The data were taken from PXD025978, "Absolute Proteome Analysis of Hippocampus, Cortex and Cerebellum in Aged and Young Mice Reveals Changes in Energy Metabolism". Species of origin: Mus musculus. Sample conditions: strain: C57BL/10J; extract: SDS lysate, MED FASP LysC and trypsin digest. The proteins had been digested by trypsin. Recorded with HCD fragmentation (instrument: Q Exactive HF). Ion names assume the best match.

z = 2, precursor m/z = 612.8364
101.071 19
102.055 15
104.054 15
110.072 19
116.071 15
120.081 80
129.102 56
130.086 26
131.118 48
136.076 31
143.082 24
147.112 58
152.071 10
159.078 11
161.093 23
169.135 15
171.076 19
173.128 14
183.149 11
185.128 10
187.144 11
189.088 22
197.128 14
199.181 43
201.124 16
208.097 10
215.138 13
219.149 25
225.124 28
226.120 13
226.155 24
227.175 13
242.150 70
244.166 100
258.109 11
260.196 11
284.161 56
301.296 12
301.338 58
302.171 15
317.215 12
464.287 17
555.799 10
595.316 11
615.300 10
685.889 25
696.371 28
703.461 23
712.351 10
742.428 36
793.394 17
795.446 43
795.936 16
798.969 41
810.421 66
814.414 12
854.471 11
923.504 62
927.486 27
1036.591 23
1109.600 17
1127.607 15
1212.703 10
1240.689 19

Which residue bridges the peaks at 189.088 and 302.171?
Peak-to-peak difference 113.083; matches leucine or isoleucine (L/I), residue mass 113.084.

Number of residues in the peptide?
A total of 11 residues.

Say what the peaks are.
y1 +K at 147.112, y2 +L at 260.196, y3 +G at 317.215, y4 +F at 464.287, y5 +M at 595.316, y6 +T at 696.371, y7 +N at 810.421, y8 +L at 923.504, y9 +L at 1036.591, b2 +ST at 189.088, b3 +L at 302.171, y1-H2O at 129.102, y1-NH3 at 130.086, y7-NH3 at 793.394, b2-H2O at 171.076, b3-H2O at 284.161, a2 at 161.093, immonium M at 104.054, immonium F at 120.081

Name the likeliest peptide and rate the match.
STLLNTMFGLK (99%)

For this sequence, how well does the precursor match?
The calculated m/z is 612.8365, so the error is -0.1 ppm.

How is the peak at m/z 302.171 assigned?
Peak at m/z 302.171, assigned b3: the first 3 residues (STL), charge 1+.